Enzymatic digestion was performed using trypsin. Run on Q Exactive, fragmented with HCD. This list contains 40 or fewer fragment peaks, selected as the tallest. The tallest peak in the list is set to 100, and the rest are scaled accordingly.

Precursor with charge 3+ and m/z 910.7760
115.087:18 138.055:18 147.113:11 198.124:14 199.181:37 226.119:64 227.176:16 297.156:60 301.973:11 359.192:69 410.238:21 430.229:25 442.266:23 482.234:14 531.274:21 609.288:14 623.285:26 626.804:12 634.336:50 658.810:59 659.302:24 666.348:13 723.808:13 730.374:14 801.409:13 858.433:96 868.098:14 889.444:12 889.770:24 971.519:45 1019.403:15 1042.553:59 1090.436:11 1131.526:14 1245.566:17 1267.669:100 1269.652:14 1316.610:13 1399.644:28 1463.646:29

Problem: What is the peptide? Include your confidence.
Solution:
1. LLGSFNHGSM(+15.99)ANAM(+15.99)PQAIGAQATAPDK: high

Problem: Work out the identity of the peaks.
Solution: y1 (147.113), int PQ-CO (198.124), a2 (199.181), int PQ (226.119), b2 (227.176), int PQA (297.156), y3 (359.192), int PQAI (410.238), y4 (430.229), y5 (531.274), b12++ (623.285), y13++ (634.336), b13++ (658.810), b14-NH3++ (723.808), y7 (730.374), y8 (801.409), y9 (858.433), parent-CH4SO+++ (889.444), y10 (971.519), y11 (1042.553), b11 (1131.526), b12 (1245.566), y13 (1267.669), b13 (1316.610), b14-CH4SO (1399.644), b14 (1463.646)

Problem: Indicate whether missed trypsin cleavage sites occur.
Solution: No missed sites.

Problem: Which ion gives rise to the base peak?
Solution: The identity of the m/z 1267.669 peak is y13: the last 13 residues (PQAIGAQATAPDK), charge 1+.